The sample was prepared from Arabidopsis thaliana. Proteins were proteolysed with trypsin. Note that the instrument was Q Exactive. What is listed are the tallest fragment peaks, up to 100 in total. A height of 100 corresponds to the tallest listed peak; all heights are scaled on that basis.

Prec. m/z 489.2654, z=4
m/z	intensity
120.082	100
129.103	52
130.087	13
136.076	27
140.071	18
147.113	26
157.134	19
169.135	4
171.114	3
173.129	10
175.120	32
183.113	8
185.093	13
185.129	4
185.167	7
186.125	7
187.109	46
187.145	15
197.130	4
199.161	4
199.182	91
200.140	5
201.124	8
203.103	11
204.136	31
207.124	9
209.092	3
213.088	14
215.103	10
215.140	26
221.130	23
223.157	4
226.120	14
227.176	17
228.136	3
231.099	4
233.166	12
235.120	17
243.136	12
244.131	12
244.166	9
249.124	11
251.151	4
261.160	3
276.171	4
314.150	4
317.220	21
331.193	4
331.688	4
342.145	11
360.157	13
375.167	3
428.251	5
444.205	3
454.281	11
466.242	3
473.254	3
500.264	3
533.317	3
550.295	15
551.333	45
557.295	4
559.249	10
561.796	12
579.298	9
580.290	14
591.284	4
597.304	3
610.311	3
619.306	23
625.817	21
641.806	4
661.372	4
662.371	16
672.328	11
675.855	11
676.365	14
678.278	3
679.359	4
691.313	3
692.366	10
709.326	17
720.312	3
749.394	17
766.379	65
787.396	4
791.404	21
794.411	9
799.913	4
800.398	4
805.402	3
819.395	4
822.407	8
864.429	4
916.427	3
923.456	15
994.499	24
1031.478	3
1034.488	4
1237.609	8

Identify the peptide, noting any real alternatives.
LIETFLDKAEDQPHIGK [confident, 99%]

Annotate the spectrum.
120.082 immonium F, 129.103 y1-H2O, 130.087 y1-NH3, 147.113 y1, 171.114 IG internal, 186.125 y2-H2O, 187.109 y2-NH3, 199.182 a2, 200.140 KA internal, 203.103 ET-CO internal, 204.136 y2, 207.124 PH-CO internal, 213.088 ET-H2O internal, 215.140 IE-CO internal, 221.130 TF-CO internal, 223.157 HI-CO internal, 226.120 QP internal, 227.176 b2, 231.099 ET internal, 233.166 FL-CO internal, 235.120 PH internal, 243.136 IE internal, 244.131 DK internal, 249.124 TF internal, 251.151 HI internal, 261.160 FL internal, 276.171 y5^2, 317.220 y3, 331.688 y6-NH3^2, 428.251 LDKA internal, 454.281 y4, 551.333 y5, 561.796 y10^2, 610.311 y11-H2O^2, 619.306 y11^2, 662.371 y6-NH3, 675.855 y12^2, 749.394 y13^2, 791.404 y14-NH3^2, 794.411 y7, 799.913 y14^2, 864.429 y15^2, 923.456 y8, 994.499 y9, 1237.609 y11

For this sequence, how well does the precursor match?
+6.0 ppm, based on a calculated m/z of 489.2625.

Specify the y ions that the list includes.
y1, y2, y3, y4, y5, y7, y8, y9, y10, y11, y12, y13, y14 and y15.

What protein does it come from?
Protein EXPORTIN 1A (XPO1, Q9SMV6), residues 761 to 777.